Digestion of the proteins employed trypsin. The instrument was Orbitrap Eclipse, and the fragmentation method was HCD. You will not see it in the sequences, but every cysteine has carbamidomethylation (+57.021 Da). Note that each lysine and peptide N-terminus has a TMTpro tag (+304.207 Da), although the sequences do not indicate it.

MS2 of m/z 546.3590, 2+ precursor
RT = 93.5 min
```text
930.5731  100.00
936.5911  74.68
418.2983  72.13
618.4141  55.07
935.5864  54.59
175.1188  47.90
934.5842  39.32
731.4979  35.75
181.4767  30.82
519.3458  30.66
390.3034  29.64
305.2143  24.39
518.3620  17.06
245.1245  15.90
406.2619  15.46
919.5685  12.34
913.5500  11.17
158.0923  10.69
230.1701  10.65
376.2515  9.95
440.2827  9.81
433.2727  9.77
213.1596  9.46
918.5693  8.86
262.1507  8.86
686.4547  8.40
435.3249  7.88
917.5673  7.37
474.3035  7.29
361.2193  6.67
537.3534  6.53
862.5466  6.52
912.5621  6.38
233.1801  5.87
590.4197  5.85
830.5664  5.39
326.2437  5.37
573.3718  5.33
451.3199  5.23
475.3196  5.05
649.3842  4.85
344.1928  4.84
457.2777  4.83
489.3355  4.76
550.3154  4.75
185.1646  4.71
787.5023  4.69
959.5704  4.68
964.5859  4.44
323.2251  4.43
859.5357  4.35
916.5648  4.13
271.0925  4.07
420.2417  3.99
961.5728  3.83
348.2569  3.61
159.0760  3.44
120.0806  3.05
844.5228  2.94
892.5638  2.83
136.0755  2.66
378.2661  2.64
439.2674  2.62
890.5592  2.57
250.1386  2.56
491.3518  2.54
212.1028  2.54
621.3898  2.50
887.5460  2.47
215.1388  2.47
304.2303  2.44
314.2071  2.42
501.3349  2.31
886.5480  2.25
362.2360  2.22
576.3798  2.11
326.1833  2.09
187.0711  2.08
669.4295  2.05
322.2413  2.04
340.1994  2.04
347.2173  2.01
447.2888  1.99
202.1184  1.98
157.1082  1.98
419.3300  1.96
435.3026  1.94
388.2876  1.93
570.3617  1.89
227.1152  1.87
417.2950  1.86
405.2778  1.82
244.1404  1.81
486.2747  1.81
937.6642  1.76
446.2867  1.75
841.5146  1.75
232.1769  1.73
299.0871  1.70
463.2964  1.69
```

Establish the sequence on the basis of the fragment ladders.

The precursor's neutral mass is 1090.703 Da, given m/z 546.3590 and charge 2+.

y ions read from the C-terminal end; the starting point is water plus a proton (19.018):
y1 175.1188: +156.1010 = R
y2 262.1507: +87.0319 = S
y3 361.2193: +99.0686 = V
y4 474.3035: +113.0842 = L/I
y5 573.3718: +99.0683 = V
y6 686.4547: +113.0829 = L/I
MH+ exceeds the last y ion by 405.26, corresponding to T with the terminal +304.21

The b ions, taken from the N-terminus, build up from a proton (1.007):
b1 406.2619: +405.2546 = T with the terminal +304.21
b2 519.3458: +113.0839 = L/I
b3 618.4141: +99.0683 = V
b4 731.4979: +113.0838 = L/I
b5 830.5664: +99.0685 = V
Last b -> MH+ - H2O (whole peptide): 243.13 = tentatively R + S, order unknown

The matched peptide reads TLVLVSR and has a calculated mass of 1090.703 Da. Note that the steps do not separate L from I.

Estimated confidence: secure, 98%
Marked peaks: 618.41 [b3+], 175.12 [y1+], 731.50 [b4+], 519.35 [b2+], 305.21 [cleaved tag], 245.12 [y2-NH3+], 406.26 [b1+], 158.09 [y1-NH3+], 262.15 [y2+], 686.45 [y6+], 474.30 [y4+], 361.22 [y3+], 537.35 [prec-H2O++], 590.42 [a3+], 830.57 [b5+], 326.24 [internal-LVL], 573.37 [y5+], 344.19 [y3-NH3+], 457.28 [y4-NH3+], 378.27 [a1+], 491.35 [a2+], 501.33 [b2-H2O+], 669.43 [y6-NH3+], 157.11 [y1-H2O+], 244.14 [y2-H2O+]